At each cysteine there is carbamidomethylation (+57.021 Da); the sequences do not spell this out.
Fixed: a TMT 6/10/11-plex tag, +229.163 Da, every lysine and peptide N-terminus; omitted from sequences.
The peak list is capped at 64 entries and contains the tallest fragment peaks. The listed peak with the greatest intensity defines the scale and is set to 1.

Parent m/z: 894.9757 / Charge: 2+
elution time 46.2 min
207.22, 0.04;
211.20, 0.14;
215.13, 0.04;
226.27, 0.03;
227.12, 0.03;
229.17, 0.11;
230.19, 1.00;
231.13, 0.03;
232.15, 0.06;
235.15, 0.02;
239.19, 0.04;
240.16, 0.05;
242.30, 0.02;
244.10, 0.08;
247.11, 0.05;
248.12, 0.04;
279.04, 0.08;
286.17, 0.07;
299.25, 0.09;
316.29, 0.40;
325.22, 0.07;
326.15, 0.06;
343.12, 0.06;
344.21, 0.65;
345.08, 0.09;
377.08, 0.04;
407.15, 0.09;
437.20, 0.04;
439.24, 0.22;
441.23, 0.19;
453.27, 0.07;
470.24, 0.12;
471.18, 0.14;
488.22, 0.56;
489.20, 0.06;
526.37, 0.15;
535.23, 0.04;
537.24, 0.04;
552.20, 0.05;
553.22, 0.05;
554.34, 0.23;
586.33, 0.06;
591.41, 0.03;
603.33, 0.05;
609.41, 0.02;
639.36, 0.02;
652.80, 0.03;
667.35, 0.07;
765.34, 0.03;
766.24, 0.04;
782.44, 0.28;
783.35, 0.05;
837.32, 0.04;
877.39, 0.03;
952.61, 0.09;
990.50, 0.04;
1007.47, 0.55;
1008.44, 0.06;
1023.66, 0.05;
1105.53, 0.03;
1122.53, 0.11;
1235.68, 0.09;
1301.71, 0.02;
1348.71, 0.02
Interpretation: NPLLDLGAYDQQGR [99%]
Theoretical neutral mass: 1787.9369 Da | Precursor mass error: -0.0 ppm | Matched intensity: 60% | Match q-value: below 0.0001 | Measured neutral mass: 1787.937 Da
Peak labels:
215.13,y2-NH3+
232.15,y2+
316.29,a1+
343.12,y3-NH3+
344.21,b1+
441.23,b2+
470.24,y4-H2O+
471.18,y4-NH3+
488.22,y4+
489.20,y4+ isotope
526.37,a3+
537.24,b3-NH3+
554.34,b3+
586.33,y5-NH3+
603.33,y5+
639.36,a4+
667.35,b4+
765.34,b5-NH3+
766.24,y6+
782.44,b5+
783.35,b5+ isotope
837.32,y7+
952.61,b7+
990.50,y9-NH3+
1007.47,y9+
1008.44,y9+ isotope
1023.66,b8+
1105.53,y10-NH3+
1122.53,y10+
1235.68,y11+
1301.71,b10+
1348.71,y12+

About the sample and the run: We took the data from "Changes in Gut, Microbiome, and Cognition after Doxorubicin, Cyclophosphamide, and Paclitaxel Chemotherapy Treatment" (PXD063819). The sample was prepared from Mus musculus. The enzyme used for digestion was trypsin. Data were collected on Orbitrap Eclipse. Fragment m/z values are accurate only to about 0.5.